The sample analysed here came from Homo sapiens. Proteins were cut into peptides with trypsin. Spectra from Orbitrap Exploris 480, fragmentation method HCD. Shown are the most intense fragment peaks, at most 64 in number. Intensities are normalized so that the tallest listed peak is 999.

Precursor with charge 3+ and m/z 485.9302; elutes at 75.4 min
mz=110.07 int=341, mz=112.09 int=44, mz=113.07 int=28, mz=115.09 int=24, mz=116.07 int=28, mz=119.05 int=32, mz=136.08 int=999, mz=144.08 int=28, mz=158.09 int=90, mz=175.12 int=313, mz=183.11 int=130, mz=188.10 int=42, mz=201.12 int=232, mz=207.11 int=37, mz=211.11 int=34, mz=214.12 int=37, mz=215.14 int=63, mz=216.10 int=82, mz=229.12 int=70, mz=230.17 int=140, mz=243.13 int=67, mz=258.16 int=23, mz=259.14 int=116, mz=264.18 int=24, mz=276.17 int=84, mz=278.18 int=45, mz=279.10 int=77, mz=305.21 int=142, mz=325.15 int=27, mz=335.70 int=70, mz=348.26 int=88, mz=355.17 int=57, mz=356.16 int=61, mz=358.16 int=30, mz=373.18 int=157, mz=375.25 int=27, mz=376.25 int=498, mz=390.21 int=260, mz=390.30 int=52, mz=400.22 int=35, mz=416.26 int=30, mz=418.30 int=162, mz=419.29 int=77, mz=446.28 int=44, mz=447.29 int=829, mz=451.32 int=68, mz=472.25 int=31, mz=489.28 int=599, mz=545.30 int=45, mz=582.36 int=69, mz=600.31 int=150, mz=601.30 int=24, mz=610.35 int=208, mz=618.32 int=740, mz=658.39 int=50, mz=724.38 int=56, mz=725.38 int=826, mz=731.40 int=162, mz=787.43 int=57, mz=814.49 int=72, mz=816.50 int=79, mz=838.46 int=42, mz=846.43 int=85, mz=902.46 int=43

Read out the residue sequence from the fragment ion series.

Precursor m/z = 485.9302, charge = 3+, neutral mass = 1454.769 Da.

Beginning at water plus a proton (19.018), read the y ions from the C-terminus:
y1 175.12: +156.10 = R
y2 276.17: +101.05 = T
y3 390.21: +114.04 = N
y4 489.28: +99.07 = V
y5 618.32: +129.04 = E
y6 731.40: +113.08 = L/I
y7 846.43: +115.03 = D
Difference between MH+ and the last y ion: 609.35 = an unresolved gap

b ions: N-terminus first, starting mass one proton (1.007):
b1 376.25: +375.24 = A with the terminal +304.21
b2 447.29: +71.04 = A
b3 610.35: +163.06 = Y
b4 725.38: +115.03 = D
b5 838.46: +113.08 = L/I

The matching peptide is (tmtpro)-AAYDIEVNTR; 1454.769 Da is its calculated mass. The steps do not tell L from I, so the letters chosen there are not shown by the ladders.

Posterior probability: 0.99
Fragment annotation:
  112.09 Imm-R-17
  136.08 Imm-Y
  158.09 y(1)-17
  175.12 y(1)
  188.10 internal-NT-28
  201.12 internal-DI-28
  214.12 internal-VN
  215.14 internal-IE-28
  216.10 internal-NT
  229.12 internal-DI
  243.13 internal-IE
  258.16 y(2)-18
  259.14 y(2)-17
  276.17 y(2)
  279.10 internal-YD
  305.21 whole tag
  348.26 a(1)
  358.16 internal-DIE
  373.18 y(3)-17
  376.25 b(1)
  390.21 y(3)
  419.29 a(2)
  447.29 b(2)
  472.25 y(4)-17
  489.28 y(4)
  582.36 a(3)
  600.31 y(5)-18
  601.30 y(5)-17
  610.35 b(3)
  618.32 y(5)
  725.38 b(4)
  731.40 y(6)
  838.46 b(5)
  846.43 y(7)